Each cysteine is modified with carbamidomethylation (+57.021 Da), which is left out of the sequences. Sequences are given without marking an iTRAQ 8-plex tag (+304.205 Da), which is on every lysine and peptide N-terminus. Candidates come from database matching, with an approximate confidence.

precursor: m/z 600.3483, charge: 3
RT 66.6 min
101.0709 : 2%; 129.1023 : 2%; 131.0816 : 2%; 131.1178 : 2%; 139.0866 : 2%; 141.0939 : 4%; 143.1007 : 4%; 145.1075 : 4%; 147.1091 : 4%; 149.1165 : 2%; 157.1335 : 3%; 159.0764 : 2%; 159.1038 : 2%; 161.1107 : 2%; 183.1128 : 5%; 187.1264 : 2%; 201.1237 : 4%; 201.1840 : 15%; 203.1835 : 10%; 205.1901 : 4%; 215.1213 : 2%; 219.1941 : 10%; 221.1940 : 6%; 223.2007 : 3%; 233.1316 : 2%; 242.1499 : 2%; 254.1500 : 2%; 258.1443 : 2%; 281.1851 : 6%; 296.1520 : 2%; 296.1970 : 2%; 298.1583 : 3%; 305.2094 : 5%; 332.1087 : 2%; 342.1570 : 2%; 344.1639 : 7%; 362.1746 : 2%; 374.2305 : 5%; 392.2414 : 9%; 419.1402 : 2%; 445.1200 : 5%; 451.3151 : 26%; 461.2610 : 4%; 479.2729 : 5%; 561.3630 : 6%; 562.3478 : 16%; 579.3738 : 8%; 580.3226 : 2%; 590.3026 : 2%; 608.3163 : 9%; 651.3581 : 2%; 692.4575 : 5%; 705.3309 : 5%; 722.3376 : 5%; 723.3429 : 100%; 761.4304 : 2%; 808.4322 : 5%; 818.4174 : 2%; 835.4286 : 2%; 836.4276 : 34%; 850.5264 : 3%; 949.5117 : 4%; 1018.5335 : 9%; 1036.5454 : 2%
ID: SSEDLLSALQK [high, 99%]
Modifications: only the fixed ones | Chemical formula: C64[13C]14H135N19[15N]2O26 | Calculated mass: 1798.0298 Da | Mass error: -3.7 ppm | Matched intensity: 68% | Backbone bonds with an ion: 10 of 10 | Neutral mass: 1798.023 Da
Marked peaks: b4 723.3429, b5 836.4276, y1 451.3151, y2-NH3 562.3478, b1 392.2414, b3 608.3163, b7-H2O 1018.5335, y2 579.3738, y2-H2O 561.3630, a5 808.4322, internal-LS-H2O 183.1128, y3 692.4575, b4-H2O 705.3309, whole tag 305.2094, b2 479.2729, b6 949.5117, internal-LS 201.1237, b2-H2O 461.2610, y5 850.5264, b5-H2O 818.4174, internal-SED 332.1087, immonium Q 101.0709, a3 580.3226, internal-LQ 242.1499, internal-SA 159.0764, b3-H2O 590.3026, internal-SA-CO 131.0816, b7 1036.5454

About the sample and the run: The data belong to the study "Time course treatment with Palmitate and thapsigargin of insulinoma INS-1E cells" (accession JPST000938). This sample is of Rattus rattus origin. Sample conditions: material: INS-1E insulinoma cells; strain: INS-1E. Digest: trypsin. Setup: LTQ Orbitrap Velos, HCD.